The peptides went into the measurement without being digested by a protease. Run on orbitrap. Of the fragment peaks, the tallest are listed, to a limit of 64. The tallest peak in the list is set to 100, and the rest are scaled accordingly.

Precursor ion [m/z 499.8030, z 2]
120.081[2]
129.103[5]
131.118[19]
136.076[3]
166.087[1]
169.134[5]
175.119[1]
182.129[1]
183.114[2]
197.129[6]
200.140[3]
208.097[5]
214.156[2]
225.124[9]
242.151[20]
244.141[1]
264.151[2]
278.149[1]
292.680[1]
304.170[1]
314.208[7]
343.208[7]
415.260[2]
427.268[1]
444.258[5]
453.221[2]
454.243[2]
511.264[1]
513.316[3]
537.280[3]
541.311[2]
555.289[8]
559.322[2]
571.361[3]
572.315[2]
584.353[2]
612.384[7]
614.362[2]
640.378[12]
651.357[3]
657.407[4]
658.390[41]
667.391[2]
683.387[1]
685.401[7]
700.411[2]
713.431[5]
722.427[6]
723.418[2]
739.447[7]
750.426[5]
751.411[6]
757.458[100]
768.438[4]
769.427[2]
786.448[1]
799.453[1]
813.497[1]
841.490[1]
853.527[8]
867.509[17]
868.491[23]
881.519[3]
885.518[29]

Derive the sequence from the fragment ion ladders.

Neutral mass 997.591 Da (precursor m/z 499.8030, 2+).

For the y series, read from the C-terminus and start from water plus a proton (19.018):
y ion 314.208: +295.190 = residues not identified by this step
y ion 415.260: +101.052 = T
y ion 571.361: +156.101 = R
y ion 658.390: +87.029 = S
y ion 757.458: +99.068 = V
y ion 885.518: +128.060 = Q
Difference between MH+ and the last y ion: 113.08 = L/I

The b ladder begins at 1.007 (a proton) and is read from the N-terminus:
b2 242.151: +241.144 = a mass that would fit L/I + Q
b ion 584.353: +342.202 = residues not identified by this step
b ion 685.401: +101.048 = T
b ion 881.519: +196.118 = a mass that would fit P + V
What remains between the final b ion and the whole peptide (MH+, less water)? 99.07 = V

These steps get as far as LQVSRT[196.118]V, leaving the gaps open. L = Leu or Ile.

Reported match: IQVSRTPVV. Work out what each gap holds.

PV accounts for the 196.118 gap (calc. 196.121).
Whole peptide: calculated 997.592 Da, measured 997.591.

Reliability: 0.99
Matched peaks: 169.134: internal-PV-CO, 197.129: internal-PV, 214.156: a2, 225.124: b2-NH3, 242.151: b2, 244.141: internal-SR, 292.680: b5++, 314.208: y3, 343.208: b6++, 415.260: y4, 444.258: internal-VSRT, 571.361: y5, 584.353: b5, 640.378: y6-H2O, 657.407: a6, 658.390: y6, 667.391: b6-H2O, 685.401: b6, 739.447: y7-H2O, 757.458: y7, 853.527: a8, 867.509: y8-H2O, 868.491: y8-NH3, 881.519: b8, 885.518: y8